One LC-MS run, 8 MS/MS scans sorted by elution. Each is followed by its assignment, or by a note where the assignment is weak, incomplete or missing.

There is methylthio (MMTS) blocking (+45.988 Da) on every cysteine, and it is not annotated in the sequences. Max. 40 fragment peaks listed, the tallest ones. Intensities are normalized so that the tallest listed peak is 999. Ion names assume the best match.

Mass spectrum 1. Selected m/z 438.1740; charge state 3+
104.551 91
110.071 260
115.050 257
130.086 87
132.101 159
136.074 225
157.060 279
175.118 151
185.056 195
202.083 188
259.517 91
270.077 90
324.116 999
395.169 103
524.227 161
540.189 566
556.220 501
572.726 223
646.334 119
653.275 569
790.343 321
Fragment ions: 175.118 -> y1, 324.116 -> y2, 540.189 -> y4, 653.275 -> y5, 790.343 -> y6, 556.220 -> y9²⁺, 202.083 -> b2, 185.056 -> b2-NH3, 110.071 -> H immonium
ID: SNSSM(ox)HITDCR, near certain
Protein match: Ribonuclease pancreatic (RNASE1, P07998)
Protein positions: 103-113
Order not fixed by the main ion series: S1-N2, S3-M5, T8-D9

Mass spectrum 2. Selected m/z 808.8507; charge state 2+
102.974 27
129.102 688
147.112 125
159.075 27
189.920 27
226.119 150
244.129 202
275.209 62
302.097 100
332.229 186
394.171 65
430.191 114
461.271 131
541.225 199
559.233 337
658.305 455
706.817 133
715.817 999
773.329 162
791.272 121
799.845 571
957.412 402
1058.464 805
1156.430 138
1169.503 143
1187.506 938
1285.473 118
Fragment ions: 147.112 -> y1, 275.209 -> y2, 332.229 -> y3, 461.271 -> y4, 957.412 -> y8, 1058.464 -> y9, 1187.506 -> y10, 658.305 -> y11²⁺, 715.817 -> y12²⁺, 773.329 -> y13²⁺, 302.097 -> b3, 430.191 -> b4, 559.233 -> b5, 1156.430 -> b10, 1285.473 -> b11, 129.102 -> y1-H2O, 1169.503 -> y10-H2O, 706.817 -> y12-H2O²⁺, 541.225 -> b5-H2O, 791.272 -> b7-H2O, 159.075 -> a2, 799.845 -> p-H2O²⁺, 244.129 -> internal DK
ID: ADDKETCFAEEGKK, near certain
Protein match: Albumin (ALB, P02768)
Protein positions: 585-598
Order not fixed by the main ion series: C7-E10

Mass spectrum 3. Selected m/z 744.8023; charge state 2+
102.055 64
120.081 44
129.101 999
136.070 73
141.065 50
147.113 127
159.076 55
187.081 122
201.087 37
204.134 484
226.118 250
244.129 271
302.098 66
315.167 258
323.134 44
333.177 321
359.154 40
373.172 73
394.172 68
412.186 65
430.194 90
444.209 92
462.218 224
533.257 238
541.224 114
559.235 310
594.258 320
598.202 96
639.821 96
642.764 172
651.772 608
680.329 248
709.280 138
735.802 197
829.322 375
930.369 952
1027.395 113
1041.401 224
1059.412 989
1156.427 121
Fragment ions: 147.113 -> y1, 204.134 -> y2, 333.177 -> y3, 462.218 -> y4, 533.257 -> y5, 680.329 -> y6, 829.322 -> y7, 930.369 -> y8, 1059.412 -> y9, 594.258 -> y10²⁺, 651.772 -> y11²⁺, 709.280 -> y12²⁺, 302.098 -> b3, 430.194 -> b4, 559.235 -> b5, 1027.395 -> b9, 1156.427 -> b10, 129.101 -> y1-H2O, 315.167 -> y3-H2O, 444.209 -> y4-H2O, 1041.401 -> y9-H2O, 642.764 -> y11-H2O²⁺, 412.186 -> b4-H2O, 541.224 -> b5-H2O, 159.076 -> a2, 735.802 -> p-H2O²⁺, 201.087 -> internal AE, 244.129 -> internal DK, 359.154 -> internal DDK, 373.172 -> internal DKE, 102.055 -> E immonium, 120.081 -> F immonium
ID: ADDKETCFAEEGK, near certain
Protein match: Albumin (ALB, P02768)
Protein positions: 585-597
Order not fixed by the main ion series: none

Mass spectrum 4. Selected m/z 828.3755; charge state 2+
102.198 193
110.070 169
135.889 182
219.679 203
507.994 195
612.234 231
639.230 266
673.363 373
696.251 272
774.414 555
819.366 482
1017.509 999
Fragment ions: 673.363 -> y7, 774.414 -> y8, 1017.509 -> y10, 639.230 -> b6, 696.251 -> b7, 819.366 -> p-H2O²⁺, 110.070 -> H immonium
ID: (pyro)-QSESSHGWTGPSTGVR, very likely
Protein match: Filaggrin (FLG, P20930)
Protein positions: 802-817
Order not fixed by the main ion series: Q1-H6, G10-R16

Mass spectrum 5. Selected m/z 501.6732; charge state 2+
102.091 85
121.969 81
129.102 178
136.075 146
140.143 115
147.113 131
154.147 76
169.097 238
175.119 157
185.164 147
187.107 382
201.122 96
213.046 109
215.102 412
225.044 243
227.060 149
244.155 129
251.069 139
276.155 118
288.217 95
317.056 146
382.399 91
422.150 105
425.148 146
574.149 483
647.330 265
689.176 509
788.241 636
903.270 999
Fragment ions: 147.113 -> y1, 276.155 -> y2, 425.148 -> y3, 574.149 -> y4, 689.176 -> y5, 788.241 -> y6, 903.270 -> y7, 215.102 -> b2, 129.102 -> y1-H2O, 187.107 -> a2
ID: VDVDCCEK, near certain
Protein match: Lymphocyte antigen 6H (LY6H, O94772)
Protein positions: 100-107
Order not fixed by the main ion series: none

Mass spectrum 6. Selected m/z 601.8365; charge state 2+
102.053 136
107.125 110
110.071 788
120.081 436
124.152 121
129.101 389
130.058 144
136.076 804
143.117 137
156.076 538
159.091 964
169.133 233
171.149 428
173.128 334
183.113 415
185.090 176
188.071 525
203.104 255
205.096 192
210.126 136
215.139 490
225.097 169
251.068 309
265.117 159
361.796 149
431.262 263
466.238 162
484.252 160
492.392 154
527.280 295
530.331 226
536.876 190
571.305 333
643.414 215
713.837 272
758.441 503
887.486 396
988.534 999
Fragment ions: 431.262 -> y4, 530.331 -> y5, 643.414 -> y6, 758.441 -> y7, 887.486 -> y8, 988.534 -> y9, 215.139 -> b2
ID: LTTEDLVNLGK, very likely
Protein match: Histidine ammonia-lyase (HAL, P42357)
Protein positions: 121-131
Order not fixed by the main ion series: L1-T2, N8-K11

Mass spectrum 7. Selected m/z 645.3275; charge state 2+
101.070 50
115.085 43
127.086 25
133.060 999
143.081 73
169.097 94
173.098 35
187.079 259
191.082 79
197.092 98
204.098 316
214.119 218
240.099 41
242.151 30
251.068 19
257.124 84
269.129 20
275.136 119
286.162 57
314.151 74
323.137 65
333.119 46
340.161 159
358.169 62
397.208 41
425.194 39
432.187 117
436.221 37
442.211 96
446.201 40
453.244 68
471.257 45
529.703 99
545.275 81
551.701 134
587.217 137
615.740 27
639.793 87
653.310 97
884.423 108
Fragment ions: no ion series assigned
ID: no reliable match

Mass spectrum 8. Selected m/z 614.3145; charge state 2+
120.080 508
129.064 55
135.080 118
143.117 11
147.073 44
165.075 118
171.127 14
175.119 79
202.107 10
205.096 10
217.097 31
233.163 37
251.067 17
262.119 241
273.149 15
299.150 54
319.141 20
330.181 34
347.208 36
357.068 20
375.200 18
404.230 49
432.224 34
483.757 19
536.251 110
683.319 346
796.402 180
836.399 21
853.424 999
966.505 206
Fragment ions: no ion series assigned
ID: not identified

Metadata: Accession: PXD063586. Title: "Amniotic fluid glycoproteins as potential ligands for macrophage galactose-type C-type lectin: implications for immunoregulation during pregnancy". The biological material was derived from Homo sapiens. Sample conditions: material: amniotic fluid. The protein sample was treated with trypsin for digestion. Note that the instrument was Orbitrap Exploris 480.